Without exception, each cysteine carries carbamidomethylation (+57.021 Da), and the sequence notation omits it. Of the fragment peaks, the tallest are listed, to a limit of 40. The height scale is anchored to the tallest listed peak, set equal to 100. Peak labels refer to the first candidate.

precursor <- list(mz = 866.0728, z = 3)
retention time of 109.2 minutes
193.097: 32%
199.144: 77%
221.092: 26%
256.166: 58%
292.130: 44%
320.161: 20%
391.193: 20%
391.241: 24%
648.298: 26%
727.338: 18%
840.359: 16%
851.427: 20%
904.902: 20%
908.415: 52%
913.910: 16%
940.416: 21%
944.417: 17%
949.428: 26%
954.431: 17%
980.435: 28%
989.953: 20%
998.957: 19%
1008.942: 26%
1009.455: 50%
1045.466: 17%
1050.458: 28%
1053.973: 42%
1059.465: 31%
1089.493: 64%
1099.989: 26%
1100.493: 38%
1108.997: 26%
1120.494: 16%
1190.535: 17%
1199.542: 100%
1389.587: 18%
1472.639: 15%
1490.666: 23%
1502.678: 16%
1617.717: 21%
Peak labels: {"y5": 648.298, "y7": 908.415, "y8": 1009.455, "y12": 1502.678, "y13": 1617.717, "y16^2+": 980.435, "y17^2+": 1053.973, "y18^2+": 1089.493, "y20^2+": 1199.542, "b2": 199.144, "b3": 256.166, "y9-NH3": 1120.494, "y17-NH3^2+": 1045.466, "y20-H2O^2+": 1190.535, "GY-CO internal": 193.097, "GY internal": 221.092, "GYA internal": 292.130, "VGY internal": 320.161, "PYHETV internal": 727.338}
Sequences that fit:
1) VVGYAFDQVDDHLQTPYHETVY: 0.90
Modified residues: none
Calculated mass: 2595.1918 Da
Precursor error: +1.8 ppm
Matched intensity: 61%
Bond coverage: 10 of 21

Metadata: The sample was prepared from Homo sapiens. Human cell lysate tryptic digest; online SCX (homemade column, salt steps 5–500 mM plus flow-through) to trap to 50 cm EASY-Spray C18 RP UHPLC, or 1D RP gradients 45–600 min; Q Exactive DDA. Recorded for this sample: run type: fraction series; material: cell lysate tryptic digest; method: 2D SCX-RP UHPLC-MS/MS, long gradients; fraction: SCX 50 mM salt step. Fragmentation by HCD.